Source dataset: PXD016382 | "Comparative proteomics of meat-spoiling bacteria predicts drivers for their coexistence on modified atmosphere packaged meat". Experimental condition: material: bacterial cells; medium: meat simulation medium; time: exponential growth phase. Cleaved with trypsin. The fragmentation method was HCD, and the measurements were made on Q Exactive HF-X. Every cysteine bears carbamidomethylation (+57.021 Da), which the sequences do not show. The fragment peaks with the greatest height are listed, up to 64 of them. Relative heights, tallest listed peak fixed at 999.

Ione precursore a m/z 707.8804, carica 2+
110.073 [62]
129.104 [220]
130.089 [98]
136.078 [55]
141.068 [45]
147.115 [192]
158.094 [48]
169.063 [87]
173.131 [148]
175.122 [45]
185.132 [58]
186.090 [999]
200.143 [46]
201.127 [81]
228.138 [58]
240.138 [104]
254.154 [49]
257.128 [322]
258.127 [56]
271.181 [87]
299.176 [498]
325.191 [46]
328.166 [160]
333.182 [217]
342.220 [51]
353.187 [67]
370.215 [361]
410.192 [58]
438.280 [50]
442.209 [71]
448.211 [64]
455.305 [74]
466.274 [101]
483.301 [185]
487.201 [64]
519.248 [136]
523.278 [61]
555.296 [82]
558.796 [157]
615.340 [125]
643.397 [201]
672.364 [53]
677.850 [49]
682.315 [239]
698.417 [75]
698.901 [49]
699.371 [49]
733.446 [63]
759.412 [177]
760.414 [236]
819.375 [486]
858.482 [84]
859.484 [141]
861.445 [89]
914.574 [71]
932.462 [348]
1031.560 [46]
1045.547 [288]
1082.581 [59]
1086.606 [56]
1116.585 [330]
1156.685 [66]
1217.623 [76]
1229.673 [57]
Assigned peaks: 147.12: y1 +K | 333.18: y3 +GE | 448.21: y4 +D | 519.25: y5 +A | 682.32: y6 +Y | 819.38: y7 +H | 410.19: y7(2+) | 932.46: y8 +I | 1045.55: y9 +L | 523.28: y9(2+) | 1116.59: y10 +A | 558.80: y10(2+) | 1229.67: y11 +I | 615.34: y11(2+) | 672.36: y12(2+) +N | 186.09: b2 +AN | 299.18: b3 +I | 370.22: b4 +A | 483.30: b5 +L | 733.45: b7 +IH | 1082.58: b10 +YAD | 129.10: y1-H2O | 130.09: y1-NH3 | 169.06: b2-NH3 | 353.19: b4-NH3 | 466.27: b5-NH3 | 158.09: a2 | 271.18: a3 | 342.22: a4 | 455.31: a5 | 699.37: p-NH3(2+) | 185.13: int. IA | 200.14: int. NI-CO | 228.14: int. NI | 487.20: int. HYAD | 110.07: immonium H | 136.08: immonium Y
Candidate peptides: {"ANIALIHYADGEK": 0.99}
Calculated monoisotopic mass: 1413.7252 Da
Precursor error: +14.8 ppm
Bonds covered: 11 of 12
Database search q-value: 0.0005
From protein: Large ribosomal subunit protein uL2 (rplB, A0A1D2JV97)
Protein positions: 89-101
Protein's organism: Brochothrix thermosphacta
Specificity: one end was not made by the enzyme
Stretches of unproven order: G11-E12